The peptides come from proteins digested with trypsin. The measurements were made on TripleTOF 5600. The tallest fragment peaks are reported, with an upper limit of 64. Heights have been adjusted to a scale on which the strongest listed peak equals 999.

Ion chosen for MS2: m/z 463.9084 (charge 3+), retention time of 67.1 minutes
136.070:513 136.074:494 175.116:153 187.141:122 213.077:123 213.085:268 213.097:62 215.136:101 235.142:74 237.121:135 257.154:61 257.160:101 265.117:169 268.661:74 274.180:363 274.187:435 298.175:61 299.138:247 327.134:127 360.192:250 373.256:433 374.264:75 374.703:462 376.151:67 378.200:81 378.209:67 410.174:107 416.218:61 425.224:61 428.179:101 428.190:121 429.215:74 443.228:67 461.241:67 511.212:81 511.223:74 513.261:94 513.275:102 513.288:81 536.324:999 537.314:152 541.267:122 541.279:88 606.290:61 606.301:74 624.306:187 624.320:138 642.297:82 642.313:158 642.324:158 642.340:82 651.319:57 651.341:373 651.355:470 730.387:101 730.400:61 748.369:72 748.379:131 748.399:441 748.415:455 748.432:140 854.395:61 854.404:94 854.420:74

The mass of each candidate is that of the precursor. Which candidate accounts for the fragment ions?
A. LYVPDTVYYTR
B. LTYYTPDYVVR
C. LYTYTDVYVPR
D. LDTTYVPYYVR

B; LTYYTPDYVVR. Looking at matched b and y ions, we get 1 for A, 14 for B, 7 for C and 2 for D.

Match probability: 99%
Matched peaks: 536.324: y4; 136.074: imm. Y; 374.703: y6++; 748.399: y6; 274.187: y2; 373.256: y3; 651.341: y5; 213.085: PD internal; 360.192: b3-H2O; 299.138: YY-CO internal; 624.306: b5-H2O; 265.117: TY internal; 642.313: b5; 175.116: y1; 327.134: YY internal; 187.141: a2; 541.267: b4; 410.174: TYY-H2O internal; 215.136: b2; 257.160: y2-NH3; 428.179: TYY internal; 730.387: y6-H2O; 378.200: b3; 268.661: y4++; 376.151: PDY internal; 416.218: y7-H2O++; 425.224: y7++; 854.395: b7